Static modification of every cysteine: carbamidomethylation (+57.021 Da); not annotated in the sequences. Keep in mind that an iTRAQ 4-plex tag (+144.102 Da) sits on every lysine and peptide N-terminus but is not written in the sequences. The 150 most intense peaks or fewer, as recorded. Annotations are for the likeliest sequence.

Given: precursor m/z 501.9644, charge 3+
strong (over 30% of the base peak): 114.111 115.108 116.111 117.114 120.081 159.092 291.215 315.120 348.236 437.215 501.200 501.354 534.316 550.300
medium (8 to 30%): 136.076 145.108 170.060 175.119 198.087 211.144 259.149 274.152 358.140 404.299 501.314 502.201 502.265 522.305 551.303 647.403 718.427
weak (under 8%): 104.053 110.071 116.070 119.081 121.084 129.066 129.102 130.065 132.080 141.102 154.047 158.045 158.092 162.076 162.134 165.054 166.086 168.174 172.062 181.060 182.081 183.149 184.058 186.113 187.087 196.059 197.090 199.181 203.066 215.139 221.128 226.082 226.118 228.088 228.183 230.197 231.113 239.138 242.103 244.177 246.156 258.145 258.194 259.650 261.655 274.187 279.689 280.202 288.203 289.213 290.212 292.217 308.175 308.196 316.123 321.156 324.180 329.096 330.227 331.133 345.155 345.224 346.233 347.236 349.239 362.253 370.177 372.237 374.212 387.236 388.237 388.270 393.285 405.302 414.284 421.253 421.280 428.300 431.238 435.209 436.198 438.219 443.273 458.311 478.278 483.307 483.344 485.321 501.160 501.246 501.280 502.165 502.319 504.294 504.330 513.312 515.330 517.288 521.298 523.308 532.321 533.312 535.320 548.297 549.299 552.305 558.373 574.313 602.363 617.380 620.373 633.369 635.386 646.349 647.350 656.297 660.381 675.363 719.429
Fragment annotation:
- 291.215: y1
- 348.236: y2
- 534.316: y3
- 647.403: y4
- 274.152: b1
- 437.215: b2
- 550.300: b3
- 647.350: b4
- 274.187: y1-NH3
- 330.227: y2-H2O
- 517.288: y3-NH3
- 259.149: y3-NH3(2+)
- 246.156: a1
- 522.305: a3
- 183.149: internal IP-CO
- 211.144: internal IP
- 308.196: internal IPP
- 421.280: internal IPPL
- 136.076: immonium Y
- 159.092: immonium W
- 145.108: whole tag
- 114.111: reporter ion
- 115.108: reporter ion
- 116.111: reporter ion
- 117.114: reporter ion
- 259.650: y3-NH3(2+)+i
- 292.217: y1+i
- 349.239: y2+i
- 438.219: b2+i
- 523.308: a3+i
- 535.320: y3+i
- 551.303: b3+i
- 552.305: b3+2i
Peptide candidates:
1. EYIPPLIWGK - high
Modified residues: only the fixed ones
Monoisotopic mass: 1502.8741 Da
Precursor error: -1.8 ppm
Protein: Monoacylglycerol lipase ABHD2 (Abhd2, Q9QXM0)
Residues: 65-74
Residues the ladder does not order: P5-L6

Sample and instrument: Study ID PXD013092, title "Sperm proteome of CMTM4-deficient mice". Organism(s): Mus musculus. Sample conditions: material: sperm; itraq mix: Cmtm4 knockout and wild type. The sample was digested using trypsin. The mass spectrometer used for acquisition was Q Exactive.